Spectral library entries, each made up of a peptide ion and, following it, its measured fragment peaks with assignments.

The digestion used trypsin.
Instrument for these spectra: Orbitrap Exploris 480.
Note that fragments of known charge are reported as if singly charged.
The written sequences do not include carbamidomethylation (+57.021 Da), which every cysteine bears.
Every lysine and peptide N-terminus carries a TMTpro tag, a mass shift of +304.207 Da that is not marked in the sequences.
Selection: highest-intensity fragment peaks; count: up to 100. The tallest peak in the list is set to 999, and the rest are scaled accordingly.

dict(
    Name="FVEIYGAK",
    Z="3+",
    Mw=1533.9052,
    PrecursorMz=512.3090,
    mz=np.array([110.07,115.38,116.60,120.08,121.96,122.25,123.11,136.08,152.54,167.51,221.09,227.08,230.17,305.21,321.21,451.32,452.28,480.47,492.11,522.35,551.35,579.38,680.39,793.47,1107.16,1266.98,1322.37]),
    intensity=np.array([93,43,50,63,49,49,50,863,49,48,52,521,119,96,97,477,162,47,46,103,133,445,999,124,52,54,53]),
    ion=["","","","F immonium","","","","Y immonium","","","YG internal","","","intact tag","","y1","b1","","","y2","b2","y3","b3","b4","","",""]
)
Conf.: confident

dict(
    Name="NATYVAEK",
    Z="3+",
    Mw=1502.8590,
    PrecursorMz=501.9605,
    mz=np.array([110.07,115.02,116.08,120.07,120.08,136.08,140.13,142.61,143.12,144.11,146.08,148.09,150.09,160.04,162.10,163.11,165.11,166.10,167.12,168.10,172.06,173.06,173.09,174.06,174.63,176.07,178.05,179.04,182.13,183.11,188.12,200.12,201.63,210.02,226.08,227.08,230.17,230.80,232.18,232.34,237.12,247.16,248.19,260.16,263.17,278.66,280.19,285.65,287.17,305.21,320.22,321.21,322.22,323.22,333.21,336.22,348.26,365.28,374.23,391.16,391.26,398.28,404.28,405.28,419.26,434.26,446.30,451.32,462.30,469.32,474.30,474.33,490.29,562.32,562.35,573.33,580.36,591.34,593.02,633.39,651.40,682.38,726.41,736.39,750.47,754.40,770.47,853.47,947.71,1156.01,1270.64,1410.49]),
    intensity=np.array([78,79,22,35,35,999,23,25,27,38,48,51,127,64,25,53,63,26,86,53,24,29,107,62,24,60,98,78,46,116,144,32,23,80,36,167,117,25,54,22,22,34,28,92,176,71,124,56,171,192,108,154,99,688,63,136,72,198,130,39,69,55,56,71,89,106,29,399,78,28,126,31,215,144,143,383,257,538,24,39,354,31,175,100,61,633,24,44,23,33,24,24]),
    ion=["","","","","","Y immonium","","","","","","","","","","","","","","","","","AT internal","","","","","","","","","","","","","","","","","","","","","","","","","","","intact tag","","","","","","","","","","","a1","","","","b1","","","y1","a2","","","","b2","","y2-18","b3-18","y2","b3","","y3-18","y3","","a4","b4-18","y4","b4","","b5","","","",""]
)
Conf.: confident

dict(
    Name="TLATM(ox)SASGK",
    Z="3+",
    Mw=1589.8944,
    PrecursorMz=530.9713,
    mz=np.array([110.07,110.32,111.56,114.42,120.17,120.26,149.96,204.54,210.03,227.08,230.17,232.18,269.98,305.21,321.21,323.22,367.89,389.21,404.28,406.26,409.24,425.24,433.27,442.27,451.32,457.21,473.20,508.34,519.35,590.38,595.37,666.41,673.42,691.43,718.89,1003.34,1273.73,1279.75,1281.76,1283.76,1432.86,1436.88,1592.00,1615.96]),
    intensity=np.array([211,88,79,76,79,69,83,77,85,671,368,141,85,445,145,561,81,202,258,102,108,221,87,98,202,547,706,268,271,502,580,88,430,305,105,83,141,138,379,158,376,999,798,99]),
    ion=["","","","","","","","","","","","","","intact tag","","","","","","b1","","","","","y1","","","y2","b2","b3","y3","y4","b4-18","b4","","","","","","","","","",""]
)
Conf.: confident

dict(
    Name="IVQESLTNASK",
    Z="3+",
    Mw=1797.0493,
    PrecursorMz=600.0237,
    mz=np.array([110.07,120.08,123.99,136.08,141.07,156.08,157.13,159.09,169.13,171.08,175.12,178.05,185.13,187.11,192.01,197.13,201.12,210.02,212.02,213.09,216.10,226.02,227.07,227.09,230.17,242.11,254.22,284.16,303.18,305.21,312.54,320.22,323.22,323.72,327.13,369.26,376.25,387.74,388.29,390.30,406.73,418.30,425.24,434.29,442.59,451.32,452.25,452.28,457.21,493.29,503.26,514.23,517.37,522.36,538.35,549.32,550.32,561.80,568.82,593.39,609.39,618.37,619.29,625.83,634.84,645.42,663.39,675.86,689.32,709.39,720.42,723.43,733.10,738.86,746.87,753.44,774.47,775.47,776.39,803.40,811.39,824.48,834.50,838.41,843.49,861.50,862.50,865.57,872.44,945.48,948.53,975.23,980.51,1009.50,1026.60,1122.59,1211.68,1452.83,1622.80,1835.88]),
    intensity=np.array([445,316,60,598,38,43,159,125,63,61,238,64,40,66,63,73,38,241,43,44,93,296,156,48,270,41,57,87,111,404,56,277,282,58,53,110,70,129,137,137,52,506,55,85,63,999,39,53,257,38,104,200,462,455,722,60,148,101,383,248,160,69,53,66,40,325,137,60,377,95,314,105,41,44,96,48,101,116,73,81,103,52,43,41,188,98,119,242,223,57,171,76,184,523,177,41,764,170,121,43]),
    ion=["","","","","","","","","","","","","","","","","","","","","","","","","","","","","","intact tag","","","","","","","","","","a1","","b1","","y1-17","","y1","","","","","","","b2","","y2","","","","","","y3","","","","","b3","","","","","","y4","","","","","b4","","","","","y5","","","b5-18","b5","","","","","","","","","","","","","",""]
)
Conf.: confident

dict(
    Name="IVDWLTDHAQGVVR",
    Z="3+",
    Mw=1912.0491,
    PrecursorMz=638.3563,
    mz=np.array([110.07,112.09,116.07,120.08,136.08,142.10,149.09,150.09,158.09,159.09,175.12,181.11,187.09,200.10,209.10,215.10,225.10,227.08,230.17,234.18,235.18,236.07,253.09,257.16,262.17,272.17,274.19,285.15,302.11,305.21,324.13,328.20,334.25,354.14,373.25,390.30,401.18,413.25,418.30,425.18,430.28,441.23,451.32,491.75,492.25,517.36,534.39,540.32,541.31,553.24,558.33,564.40,608.28,612.34,628.85,629.37,632.39,634.34,651.43,676.36,689.41,709.32,748.89,749.40,766.43,790.47,802.50,818.47,846.42,863.44,864.44,881.45,882.46,908.44,926.45,931.55,939.48,964.49,965.48,982.50,983.51,1014.59,1032.60,1039.53,1078.58,1096.59,1147.63,1264.64,1282.67,1285.69,1356.73,1379.68,1397.69,1478.75,1484.78,1496.76,1541.80,1757.93,1896.04,1914.05]),
    intensity=np.array([495,20,22,25,29,15,31,46,35,580,210,30,32,18,39,15,39,56,47,35,41,17,56,59,46,29,32,18,32,55,13,16,34,39,15,84,19,15,284,21,138,17,47,39,59,164,18,14,43,14,260,14,16,19,18,561,999,13,26,19,33,33,16,38,819,82,54,430,21,15,21,103,203,32,18,94,21,20,46,203,386,15,42,17,19,195,155,32,156,44,29,26,153,31,35,120,59,20,13,110]),
    ion=["H immonium","R-17 immonium","","","","","","","y1-17","W immonium","y1","HA-28 internal","","AQ internal","HA internal","VD internal","DH-28 internal","","","","","","DH internal","y2-17","","","y2","QGV internal","DW internal","intact tag","DHA internal","","","TDH internal","y3","a1","VDW internal","y4-17","b1","TDHA internal","y4","y8^2+","","y9^2+","","b2","","","y5-17","","y5","","","y6-17","","y6","b3","","","","","","","y7-17","y7","a4","","b4","","y8-18","","y8","","","","b5","","y9-18","y9-17","y9","","b6-18","b6","","","","b7","y11-17","","","","y12-17","","","","","","","",""]
)
Conf.: confident